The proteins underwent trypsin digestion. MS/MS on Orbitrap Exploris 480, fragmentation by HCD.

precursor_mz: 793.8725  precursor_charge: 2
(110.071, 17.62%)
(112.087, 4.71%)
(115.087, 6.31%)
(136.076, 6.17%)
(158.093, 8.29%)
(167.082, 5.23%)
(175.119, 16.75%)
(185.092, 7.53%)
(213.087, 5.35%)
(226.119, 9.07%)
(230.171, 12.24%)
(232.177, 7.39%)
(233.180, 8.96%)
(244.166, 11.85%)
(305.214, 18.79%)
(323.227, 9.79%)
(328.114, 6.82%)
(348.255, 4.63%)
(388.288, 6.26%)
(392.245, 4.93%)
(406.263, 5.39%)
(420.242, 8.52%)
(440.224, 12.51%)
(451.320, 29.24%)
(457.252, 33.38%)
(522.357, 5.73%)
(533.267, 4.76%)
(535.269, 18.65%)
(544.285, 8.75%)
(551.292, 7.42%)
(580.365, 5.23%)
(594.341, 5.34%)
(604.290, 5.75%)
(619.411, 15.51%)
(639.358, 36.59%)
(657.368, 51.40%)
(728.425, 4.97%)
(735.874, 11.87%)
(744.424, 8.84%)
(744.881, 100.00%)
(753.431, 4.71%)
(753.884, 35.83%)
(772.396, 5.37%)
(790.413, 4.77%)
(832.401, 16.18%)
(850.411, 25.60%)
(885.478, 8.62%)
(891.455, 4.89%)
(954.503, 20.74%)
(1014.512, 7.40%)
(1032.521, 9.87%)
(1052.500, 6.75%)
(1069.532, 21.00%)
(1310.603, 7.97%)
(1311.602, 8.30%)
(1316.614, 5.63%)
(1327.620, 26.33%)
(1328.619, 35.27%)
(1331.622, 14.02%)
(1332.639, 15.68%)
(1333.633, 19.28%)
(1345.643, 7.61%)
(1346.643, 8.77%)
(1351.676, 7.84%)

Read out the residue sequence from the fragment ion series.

The uncharged mass of the precursor at m/z 793.8725 (2+) is 1585.730 Da.

y series from the C-terminal end, starting value H2O + H+ (19.018):
y1 175.119: +156.101 = R
y 457.252: +282.133 = an unassigned stretch
y 544.285: +87.033 = S
y 657.368: +113.083 = L/I
y 772.396: +115.028 = D
y 885.478: +113.082 = L/I
Final y -> MH+: 701.26 = an unassigned stretch

Beginning at a proton (1.007), read the b ions from the N-terminus:
b1 420.242: +419.235 = D with the terminal +304.21
b2 535.269: +115.027 = D

The complement of y 885.478 lies 167.00 from b 535.269: S(+79.97)

Putting the steps together: [TMTpro]-DDS[Phospho]LDLS{282.133}R. This is not a full sequence. L = Leu or Ile.

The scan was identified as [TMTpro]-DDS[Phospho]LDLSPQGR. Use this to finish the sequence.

PQG accounts for the 282.133 gap (calc. 282.133).
Whole peptide: calculated 1585.731 Da, measured 1585.730.

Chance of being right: 99%
Peak annotations: 112.087 -> imm R-NH3 | 158.093 -> y(1)-NH3 | 167.082 -> internal-SP-H2O | 175.119 -> y(1) | 185.092 -> internal-SP | 226.119 -> internal-PQ | 305.214 -> intact tag | 392.245 -> a(1) | 420.242 -> b(1) | 440.224 -> y(4)-NH3 | 457.252 -> y(4) | 535.269 -> b(2) | 544.285 -> y(5) | 604.290 -> b(3)-H3PO4 | 639.358 -> y(6)-H2O | 657.368 -> y(6) | 744.881 -> parent-H3PO4(2+) | 772.396 -> y(7) | 832.401 -> b(5)-H3PO4 | 885.478 -> y(8) | 954.503 -> y(9)-H3PO4 | 1032.521 -> b(7)-H3PO4 | 1069.532 -> y(10)-H3PO4